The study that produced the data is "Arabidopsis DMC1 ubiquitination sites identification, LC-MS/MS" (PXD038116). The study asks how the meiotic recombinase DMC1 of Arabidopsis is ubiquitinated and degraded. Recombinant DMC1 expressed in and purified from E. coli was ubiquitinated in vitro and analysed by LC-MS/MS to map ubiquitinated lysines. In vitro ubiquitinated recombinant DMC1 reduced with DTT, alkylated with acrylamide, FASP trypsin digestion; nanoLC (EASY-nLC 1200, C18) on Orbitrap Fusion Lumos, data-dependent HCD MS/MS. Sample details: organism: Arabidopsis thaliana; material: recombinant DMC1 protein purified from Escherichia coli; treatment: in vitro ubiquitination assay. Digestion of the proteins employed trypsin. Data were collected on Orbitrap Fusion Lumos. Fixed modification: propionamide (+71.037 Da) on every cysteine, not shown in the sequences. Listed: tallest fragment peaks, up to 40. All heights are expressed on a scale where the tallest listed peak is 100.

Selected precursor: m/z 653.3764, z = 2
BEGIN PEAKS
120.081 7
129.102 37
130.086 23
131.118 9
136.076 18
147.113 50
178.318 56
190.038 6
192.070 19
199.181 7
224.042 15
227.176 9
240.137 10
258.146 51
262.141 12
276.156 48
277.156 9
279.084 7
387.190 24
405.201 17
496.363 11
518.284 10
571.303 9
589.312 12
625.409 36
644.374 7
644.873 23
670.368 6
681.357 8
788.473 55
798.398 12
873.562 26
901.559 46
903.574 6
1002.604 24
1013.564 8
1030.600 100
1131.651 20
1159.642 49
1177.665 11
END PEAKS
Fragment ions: 129.102 [y1-H2O]; 130.086 [y1-NH3]; 136.076 [immonium Y]; 147.113 [y1]; 199.181 [int LL-CO]; 227.176 [int LL]; 258.146 [y2-H2O]; 276.156 [y2]; 277.156 [int YL]; 387.190 [y3-H2O]; 405.201 [y3]; 496.363 [b4]; 518.284 [y4]; 625.409 [b5]; 644.374 [precursor-H2O^2]; 644.873 [precursor-NH3^2]; 681.357 [y5]; 788.473 [b6]; 873.562 [a7]; 901.559 [b7]; 1002.604 [a8]; 1013.564 [b8-NH3]; 1030.600 [b8]; 1131.651 [y9-H2O]; 1159.642 [b9]
Peptide: RLLLEYLEEK
Certainty: 0.99
Other possibilities: none
Elemental formula: C60H100N14O18
Calculated mass: 1304.7340 Da
Precursor mass error: +3.2 ppm
Explained intensity: 79%
Bond coverage: 6 of 9
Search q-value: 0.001
Neutral mass: 1304.738 Da
Termini: one end was not made by the enzyme
Residues the ladder does not order: R1-L4